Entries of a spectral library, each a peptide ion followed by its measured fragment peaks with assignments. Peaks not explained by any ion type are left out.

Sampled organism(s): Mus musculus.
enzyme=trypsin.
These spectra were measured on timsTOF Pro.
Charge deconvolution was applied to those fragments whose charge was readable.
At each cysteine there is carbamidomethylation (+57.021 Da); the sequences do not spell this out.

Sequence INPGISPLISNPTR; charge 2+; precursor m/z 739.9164
355.195 203 internal-PGIS
495.292 80 b_5
574.288 109 y_5
687.366 95 y_6
897.522 391 y_8
984.544 456 y_9
1097.622 108 y_10
1154.637 78 y_11
1251.698 999 y_12
Confidence: 99%

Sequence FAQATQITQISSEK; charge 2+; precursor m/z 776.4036
363.183 109 y_3
418.203 247 b_4
450.221 293 y_4
563.301 72 y_5
630.293 131 b_6-NH3
658.350 169 y_12-H2O++
667.349 162 y_12++
691.360 280 y_6
792.408 999 y_7
905.491 365 y_8
1016.536 123 y_9-NH3
1033.555 103 y_9
1134.594 383 y_10
1188.617 87 y_11-NH3
Confidence: 99%

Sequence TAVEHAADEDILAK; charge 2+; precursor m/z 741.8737
366.175 46 internal-VEH
387.148 26 internal-AADE
401.203 55 b_4
444.318 75 y_4
510.267 77 a_5
520.222 58 b_10++
538.256 54 b_5
581.307 28 a_6
597.303 40 y_11-H2O++
609.298 40 b_6
646.831 36 y_12-H2O++
680.328 23 b_7
688.383 36 y_6
874.452 169 y_8
945.487 92 y_9
1039.429 121 b_10
1082.542 212 y_10
1152.519 32 b_11
1211.591 94 y_11
1310.642 126 y_12
1482.733 999 precursor
Confidence: 99%

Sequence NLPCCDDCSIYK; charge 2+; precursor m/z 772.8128
310.176 17 y_2
325.188 11 b_3
418.122 13 internal-PCC
533.149 14 internal-PCCD
648.174 32 internal-PCCDD
670.323 37 y_5
900.375 19 y_7
1060.412 82 y_8
1220.436 47 y_9
1317.490 999 y_10
1430.578 41 y_11
Confidence: 99%

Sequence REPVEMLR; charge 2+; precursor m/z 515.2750
269.121 29 b_2-NH3
419.244 34 y_3
548.285 14 y_4
611.315 112 b_5
647.351 23 y_5
725.324 15 b_6-NH3
742.351 80 b_6
744.403 214 y_6
827.436 48 a_7
855.431 11 b_7
856.438 36 y_7-NH3
873.454 71 y_7
1029.544 999 precursor
Confidence: 99%

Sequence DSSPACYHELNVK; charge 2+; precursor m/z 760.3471
343.199 65 y_3-NH3
473.308 79 y_4
602.349 277 y_5
615.799 866 y_10++
739.407 163 y_6
751.343 83 precursor-H2O++
902.472 149 y_7
1133.553 71 y_9
1160.459 74 b_10
1230.582 540 y_10
1317.624 999 y_11
Confidence: 99%